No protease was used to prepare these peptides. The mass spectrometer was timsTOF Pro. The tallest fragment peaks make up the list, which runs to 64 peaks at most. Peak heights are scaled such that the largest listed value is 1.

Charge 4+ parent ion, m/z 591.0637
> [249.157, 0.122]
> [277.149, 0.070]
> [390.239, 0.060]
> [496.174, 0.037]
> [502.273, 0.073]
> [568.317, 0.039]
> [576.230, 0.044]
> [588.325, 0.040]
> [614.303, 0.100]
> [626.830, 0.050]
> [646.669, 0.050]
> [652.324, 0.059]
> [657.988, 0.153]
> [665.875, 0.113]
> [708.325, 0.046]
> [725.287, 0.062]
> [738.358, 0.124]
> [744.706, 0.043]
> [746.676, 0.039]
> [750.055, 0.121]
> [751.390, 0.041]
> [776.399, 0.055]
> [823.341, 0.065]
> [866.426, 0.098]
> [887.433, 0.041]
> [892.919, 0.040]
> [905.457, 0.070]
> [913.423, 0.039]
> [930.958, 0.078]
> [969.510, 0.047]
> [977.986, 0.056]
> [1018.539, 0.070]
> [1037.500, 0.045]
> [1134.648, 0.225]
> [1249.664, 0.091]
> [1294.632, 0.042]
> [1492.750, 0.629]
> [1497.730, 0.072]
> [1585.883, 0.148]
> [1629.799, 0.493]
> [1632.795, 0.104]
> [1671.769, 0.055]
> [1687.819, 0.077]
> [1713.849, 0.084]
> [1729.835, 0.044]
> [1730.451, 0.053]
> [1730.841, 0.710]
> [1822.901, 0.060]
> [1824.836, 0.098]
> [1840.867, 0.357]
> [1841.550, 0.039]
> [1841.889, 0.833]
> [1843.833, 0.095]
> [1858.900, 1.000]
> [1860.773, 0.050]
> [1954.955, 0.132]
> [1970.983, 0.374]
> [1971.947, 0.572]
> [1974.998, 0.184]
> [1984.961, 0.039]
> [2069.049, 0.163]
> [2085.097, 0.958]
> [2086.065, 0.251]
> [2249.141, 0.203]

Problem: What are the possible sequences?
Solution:
  IYLIQTHNEDVLEYKRRNG [0.99]

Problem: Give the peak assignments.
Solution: 249.157 a2, 390.239 b3, 614.303 b10(2+), 738.358 y12-NH3(2+), 750.055 y18(3+), 776.399 b13-NH3(2+), 866.426 b14(2+), 905.457 y7-NH3, 977.986 y16-NH3(2+), 1018.539 y8-NH3, 1134.648 y9, 1249.664 y10, 1492.750 y12, 1629.799 y13, 1713.849 b14-H2O, 1730.841 y14, 1841.889 y15-NH3, 1858.900 y15, 1954.955 y16-NH3, 2085.097 y17

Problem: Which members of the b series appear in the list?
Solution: b3, b10 and b14.

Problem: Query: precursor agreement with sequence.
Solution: The computed m/z is 591.0632; the error is therefore +0.8 ppm.

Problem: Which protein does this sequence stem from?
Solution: NADH dehydrogenase [ubiquinone] 1 subunit C1, mitochondrial (Ndufc1, Q9CQY9), residues 56 to 74.